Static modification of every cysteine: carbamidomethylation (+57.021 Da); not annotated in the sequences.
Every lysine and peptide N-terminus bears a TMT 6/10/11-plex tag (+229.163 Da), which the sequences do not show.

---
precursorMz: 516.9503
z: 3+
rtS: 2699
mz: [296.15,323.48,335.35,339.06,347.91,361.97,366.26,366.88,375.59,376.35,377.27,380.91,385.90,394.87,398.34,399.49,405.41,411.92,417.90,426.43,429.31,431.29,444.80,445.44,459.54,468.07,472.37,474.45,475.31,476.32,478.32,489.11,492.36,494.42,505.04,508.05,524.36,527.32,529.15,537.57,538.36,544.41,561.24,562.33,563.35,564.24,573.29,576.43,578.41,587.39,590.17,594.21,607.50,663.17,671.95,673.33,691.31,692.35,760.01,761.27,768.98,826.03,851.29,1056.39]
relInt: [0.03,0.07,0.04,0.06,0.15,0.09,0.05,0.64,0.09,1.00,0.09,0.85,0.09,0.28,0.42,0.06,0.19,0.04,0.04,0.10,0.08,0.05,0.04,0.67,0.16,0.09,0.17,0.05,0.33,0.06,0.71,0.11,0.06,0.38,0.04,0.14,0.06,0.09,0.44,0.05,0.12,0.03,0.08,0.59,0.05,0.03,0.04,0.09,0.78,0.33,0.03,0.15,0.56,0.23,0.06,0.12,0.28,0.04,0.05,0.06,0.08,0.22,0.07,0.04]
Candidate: PAPVS(+79.97)PESVK
P(correct): 0.99
Molecular formula: C61[13C]8H116N13[15N]2O22P | Calculated monoisotopic mass: 1547.8366 Da | Bond coverage: 7 of 9 | Protein's organism: Homo sapiens | Stretches of unproven order: P1-A2, P3-V4
Peak labels: y1 = 376.35, y1 isotope = 377.27, b6-H3PO4++ or b5++ = 380.91, y5-H2O++ = 385.90, y5++ = 394.87, b2 = 398.34, b2 isotope = 399.49, y6-H3PO4++ = 429.31, b7-H3PO4++ = 445.44, y2 = 475.31, y2 isotope = 476.32, y6++ = 478.32, b8-H3PO4++ = 489.11, b7++ = 494.42, y8-H3PO4++ = 527.32, y3-H2O = 544.41, y3 = 562.33, y3 isotope = 563.35, y8++ or b4-H2O = 576.43, b9-H2O++ = 578.41, b9++ = 587.39, b4 = 594.21, y4-H2O = 673.33, y4 = 691.31, y4 isotope = 692.35, b5 = 761.27

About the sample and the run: The analysed material came from Homo sapiens. Recorded for this sample: strain: HEK293T; material: cells; extract: phosphopeptide enrichment (Fe-NTA); fraction: 4. The protease here was trypsin. Fragmentation by CID; spectra measured on Orbitrap Fusion Lumos. Fragment masses are of low resolution, good to about 0.5 m/z.